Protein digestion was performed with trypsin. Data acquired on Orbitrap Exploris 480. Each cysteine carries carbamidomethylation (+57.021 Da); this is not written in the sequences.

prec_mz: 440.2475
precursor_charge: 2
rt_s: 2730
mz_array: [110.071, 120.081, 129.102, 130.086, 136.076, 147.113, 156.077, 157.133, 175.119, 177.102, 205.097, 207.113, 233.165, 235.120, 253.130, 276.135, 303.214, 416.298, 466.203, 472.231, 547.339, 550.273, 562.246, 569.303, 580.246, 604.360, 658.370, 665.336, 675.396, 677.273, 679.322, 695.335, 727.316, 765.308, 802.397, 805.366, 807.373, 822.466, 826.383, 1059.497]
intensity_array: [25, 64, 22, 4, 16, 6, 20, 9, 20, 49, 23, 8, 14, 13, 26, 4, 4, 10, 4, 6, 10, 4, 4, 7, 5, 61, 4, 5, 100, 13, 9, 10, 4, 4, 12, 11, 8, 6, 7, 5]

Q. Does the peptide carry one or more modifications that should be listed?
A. No.

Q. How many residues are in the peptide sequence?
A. Residues: 8.

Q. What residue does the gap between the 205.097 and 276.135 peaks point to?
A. Difference 71.038, in line with alanine (A) (residue mass 71.037).

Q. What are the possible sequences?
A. GFAGMIKR, almost certain, 99%

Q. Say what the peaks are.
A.
m/z 675.40: y6
m/z 120.08: immonium F
m/z 604.36: y5
m/z 177.10: a2
m/z 205.10: b2
m/z 175.12: y1
m/z 547.34: y4
m/z 416.30: y3
m/z 822.47: y7
m/z 276.14: b3
m/z 303.21: y2
m/z 658.37: y6-NH3

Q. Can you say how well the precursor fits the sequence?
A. Calculated m/z: 440.2471; error: +0.9 ppm.

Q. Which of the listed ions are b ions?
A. b2 and b3.

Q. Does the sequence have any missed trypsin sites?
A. Missed cleavages: 1; C-terminal to K7.

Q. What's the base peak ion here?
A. That's y6 at m/z 675.396, in other words the last 6 residues (AGMIKR), charge 1+.